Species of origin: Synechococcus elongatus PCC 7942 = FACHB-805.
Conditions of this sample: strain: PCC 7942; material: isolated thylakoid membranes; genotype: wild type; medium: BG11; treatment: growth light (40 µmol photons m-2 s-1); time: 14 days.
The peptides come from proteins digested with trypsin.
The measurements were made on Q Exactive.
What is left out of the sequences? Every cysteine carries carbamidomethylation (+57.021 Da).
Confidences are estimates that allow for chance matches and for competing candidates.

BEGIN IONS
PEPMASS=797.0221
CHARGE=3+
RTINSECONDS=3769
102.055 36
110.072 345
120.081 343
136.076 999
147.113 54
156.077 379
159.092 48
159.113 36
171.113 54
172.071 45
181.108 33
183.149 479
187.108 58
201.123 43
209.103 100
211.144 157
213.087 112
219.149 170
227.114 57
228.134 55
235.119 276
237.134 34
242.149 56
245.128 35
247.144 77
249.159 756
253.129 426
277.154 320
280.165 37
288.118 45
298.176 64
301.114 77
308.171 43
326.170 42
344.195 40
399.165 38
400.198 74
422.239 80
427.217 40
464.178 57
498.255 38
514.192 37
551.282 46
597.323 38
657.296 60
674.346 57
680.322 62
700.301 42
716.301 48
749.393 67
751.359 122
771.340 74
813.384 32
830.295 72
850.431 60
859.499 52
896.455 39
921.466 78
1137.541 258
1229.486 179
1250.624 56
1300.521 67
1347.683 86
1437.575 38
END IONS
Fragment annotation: 156.077 = y1 | 253.129 = y2 | 400.198 = y3 | 716.301 = y6 | 1229.486 = y10 | 1300.521 = y11 | 1437.575 = y12 | 277.154 = b2 | 235.119 = y2-H2O | 249.159 = a2 | 172.071 = internal-NG | 181.108 = internal-HA-CO | 209.103 = internal-HA | 228.134 = internal-IN | 237.134 = internal-VH | 245.128 = internal-FP | 301.114 = internal-NGE | 308.171 = internal-VHA | 399.165 = internal-PWD | 464.178 = internal-NGEY | 514.192 = internal-PWDD | 102.055 = imm. E | 110.072 = imm. H | 120.081 = imm. F | 136.076 = imm. Y | 159.092 = imm. W
Interpretation: LYINGEYVHAPWDDNSDFPH
Match probability: 90%
Mods: none | Theoretical neutral mass: 2388.0447 Da | Error: -0.1 ppm | Share of listed intensity explained: 62% | Cleavages seen: 8 of 19